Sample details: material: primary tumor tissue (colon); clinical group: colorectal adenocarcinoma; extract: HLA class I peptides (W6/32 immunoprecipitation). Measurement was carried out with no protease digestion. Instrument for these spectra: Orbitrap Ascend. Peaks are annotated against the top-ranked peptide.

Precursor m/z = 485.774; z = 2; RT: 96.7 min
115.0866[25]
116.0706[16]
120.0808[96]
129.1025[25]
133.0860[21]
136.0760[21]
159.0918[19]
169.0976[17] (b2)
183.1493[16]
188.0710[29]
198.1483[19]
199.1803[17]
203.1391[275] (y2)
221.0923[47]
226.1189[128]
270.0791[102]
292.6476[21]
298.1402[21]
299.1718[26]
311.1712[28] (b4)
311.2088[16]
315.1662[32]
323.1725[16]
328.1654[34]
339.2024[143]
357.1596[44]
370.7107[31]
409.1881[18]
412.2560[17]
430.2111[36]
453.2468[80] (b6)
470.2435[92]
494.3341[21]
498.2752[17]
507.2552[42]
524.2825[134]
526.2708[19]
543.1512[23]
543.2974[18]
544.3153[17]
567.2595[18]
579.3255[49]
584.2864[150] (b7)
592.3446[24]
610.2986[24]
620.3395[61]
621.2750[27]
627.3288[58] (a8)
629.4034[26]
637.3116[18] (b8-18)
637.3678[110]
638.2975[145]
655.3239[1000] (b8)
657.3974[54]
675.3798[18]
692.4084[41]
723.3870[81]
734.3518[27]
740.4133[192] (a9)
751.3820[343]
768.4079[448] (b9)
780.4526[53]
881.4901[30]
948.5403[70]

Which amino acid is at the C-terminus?
Leucine or isoleucine, symbol L/I.

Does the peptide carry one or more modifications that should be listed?
Modifications to report: none.

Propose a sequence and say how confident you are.
1) PAAAAAMALAL [0.95]